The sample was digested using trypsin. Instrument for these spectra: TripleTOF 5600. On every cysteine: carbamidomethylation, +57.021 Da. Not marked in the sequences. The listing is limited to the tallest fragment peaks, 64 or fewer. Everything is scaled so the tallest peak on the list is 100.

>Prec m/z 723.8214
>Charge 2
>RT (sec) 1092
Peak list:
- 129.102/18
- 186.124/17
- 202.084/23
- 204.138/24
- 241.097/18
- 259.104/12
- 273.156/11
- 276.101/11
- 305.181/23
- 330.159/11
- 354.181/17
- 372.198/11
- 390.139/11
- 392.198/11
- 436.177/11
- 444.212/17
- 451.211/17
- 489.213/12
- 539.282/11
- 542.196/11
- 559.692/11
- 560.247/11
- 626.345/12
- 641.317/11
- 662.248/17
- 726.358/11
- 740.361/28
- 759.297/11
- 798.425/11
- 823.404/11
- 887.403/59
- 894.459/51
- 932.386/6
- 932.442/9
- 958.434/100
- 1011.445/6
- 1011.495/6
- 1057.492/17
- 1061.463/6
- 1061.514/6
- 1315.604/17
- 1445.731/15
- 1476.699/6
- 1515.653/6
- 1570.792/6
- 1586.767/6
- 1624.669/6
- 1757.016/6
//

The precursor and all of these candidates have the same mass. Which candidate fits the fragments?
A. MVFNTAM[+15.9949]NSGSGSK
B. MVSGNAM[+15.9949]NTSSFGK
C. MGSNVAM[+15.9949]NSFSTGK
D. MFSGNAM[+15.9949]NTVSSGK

Candidate C, MGSNVAM[+15.9949]NSFSTGK.

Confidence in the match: confident, 99%
Identified fragments: y_2 at 204.138, y_3 at 305.181, y_5 at 539.282, y_7 at 740.361, y_8 at 887.403, y_9 at 958.434, y_10 at 1057.492, y_13 at 1315.604, b_3 at 276.101, b_4 at 390.139, b_5 at 489.213, b_6 at 560.247, y_1-H2O at 129.102, y_2-H2O at 186.124, SN internal at 202.084, GSN internal at 259.104